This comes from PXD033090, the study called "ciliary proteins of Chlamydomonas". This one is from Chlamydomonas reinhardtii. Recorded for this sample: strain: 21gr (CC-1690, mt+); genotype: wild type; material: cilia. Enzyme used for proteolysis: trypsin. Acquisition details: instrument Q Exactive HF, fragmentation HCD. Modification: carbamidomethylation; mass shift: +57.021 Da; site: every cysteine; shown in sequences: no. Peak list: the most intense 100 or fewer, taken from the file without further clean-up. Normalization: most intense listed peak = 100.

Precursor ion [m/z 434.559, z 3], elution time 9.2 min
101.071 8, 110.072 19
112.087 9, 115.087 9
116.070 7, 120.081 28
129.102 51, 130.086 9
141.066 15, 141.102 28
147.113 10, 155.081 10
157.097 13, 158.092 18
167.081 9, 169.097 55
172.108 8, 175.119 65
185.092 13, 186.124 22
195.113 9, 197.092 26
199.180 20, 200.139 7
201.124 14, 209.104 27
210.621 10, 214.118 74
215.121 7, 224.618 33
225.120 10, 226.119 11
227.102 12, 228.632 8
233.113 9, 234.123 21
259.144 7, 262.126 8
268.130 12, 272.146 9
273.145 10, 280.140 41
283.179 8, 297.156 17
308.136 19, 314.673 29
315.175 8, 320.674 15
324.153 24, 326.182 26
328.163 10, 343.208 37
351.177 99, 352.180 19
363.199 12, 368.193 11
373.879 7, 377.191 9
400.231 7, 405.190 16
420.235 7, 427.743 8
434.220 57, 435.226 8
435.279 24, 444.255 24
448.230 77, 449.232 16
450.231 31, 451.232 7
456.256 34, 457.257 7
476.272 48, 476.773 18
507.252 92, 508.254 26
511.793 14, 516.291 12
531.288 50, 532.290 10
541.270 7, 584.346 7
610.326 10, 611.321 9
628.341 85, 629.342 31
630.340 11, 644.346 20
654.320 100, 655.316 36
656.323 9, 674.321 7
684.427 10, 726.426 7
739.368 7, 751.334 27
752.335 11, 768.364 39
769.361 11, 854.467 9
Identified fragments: 175.119: y1 +R; 343.208: y3 +PA; 172.108: y3++; 444.255: y4 +T; 531.288: y5 +S; 628.341: y6 +P; 314.673: y6++; 209.104: b2 +AH; 280.140: b3 +A; 351.177: b4 +A; 448.230: b5 +P; 224.618: b5++; 273.145: b6++ +P; 674.321: b7 +E; 158.092: y1-NH3; 326.182: y3-NH3; 214.118: y4-NH3++; 610.326: y6-H2O; 739.368: y7-H2O; 262.126: b3-H2O; 377.191: b8-H2O++; 420.235: a5; 324.153: internal PPE; 110.072: imm. H; 112.087: imm. R-NH3; 225.120: b5++ isotope; 315.175: y6++ isotope; 352.180: b4 isotope; 449.232: b5 isotope; 532.290: y5 isotope; 629.342: y6 isotope; 630.340: y6 2nd isotope
What it could be:
1. AHAAPPEPSTPAR | 0.99
Modified residues: none
Calculated monoisotopic mass: 1300.6524 Da
Cleavages seen: 10 of 12
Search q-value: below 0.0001
Species: Chlamydomonas reinhardtii
Observed mass: 1300.655 Da